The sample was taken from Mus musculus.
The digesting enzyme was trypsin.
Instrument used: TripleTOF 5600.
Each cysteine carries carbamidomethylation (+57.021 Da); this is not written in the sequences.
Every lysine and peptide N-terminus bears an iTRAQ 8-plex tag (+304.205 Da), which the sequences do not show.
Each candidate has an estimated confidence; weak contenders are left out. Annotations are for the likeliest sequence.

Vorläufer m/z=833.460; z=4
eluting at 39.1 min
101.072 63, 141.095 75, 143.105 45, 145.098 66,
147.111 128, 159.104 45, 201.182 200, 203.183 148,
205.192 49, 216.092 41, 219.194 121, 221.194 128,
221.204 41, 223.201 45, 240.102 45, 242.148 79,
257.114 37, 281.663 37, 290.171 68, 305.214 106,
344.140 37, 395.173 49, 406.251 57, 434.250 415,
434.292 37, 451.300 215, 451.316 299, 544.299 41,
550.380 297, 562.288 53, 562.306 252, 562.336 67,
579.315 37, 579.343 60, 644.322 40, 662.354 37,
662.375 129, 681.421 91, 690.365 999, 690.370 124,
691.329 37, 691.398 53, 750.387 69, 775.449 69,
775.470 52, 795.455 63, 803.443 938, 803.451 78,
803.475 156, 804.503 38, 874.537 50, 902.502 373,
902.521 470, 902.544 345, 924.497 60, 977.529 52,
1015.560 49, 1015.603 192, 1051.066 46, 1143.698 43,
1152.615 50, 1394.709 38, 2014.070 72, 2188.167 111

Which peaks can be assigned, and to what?
y(1) +K at 451.316 | y(2) +V at 550.380 | y(3) +M at 681.421 | y(4) +N at 795.455 | y(5) +E at 924.497 | y(7) +DI at 1152.615 | y(13) at 2014.070 | y(14)^2+ +S at 1051.066 | y(15) +S at 2188.167 | b(1) +E at 434.250 | b(2) +Q at 562.306 | b(3) +Q at 690.370 | b(4) +I at 803.451 | b(5) +V at 902.521 | b(6) +I at 1015.603 | y(1)-NH3 at 434.292 | b(2)-H2O at 544.299 | a(1) at 406.251 | a(3) at 662.375 | int DDI at 344.140 | int SKDD at 750.387

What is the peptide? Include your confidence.
EQQIVIQSSGGLSKDDIENMVK (99%)

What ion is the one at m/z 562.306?
m/z 562.306 corresponds to b(2), i.e. the first 2 residues (EQ), charge 1+.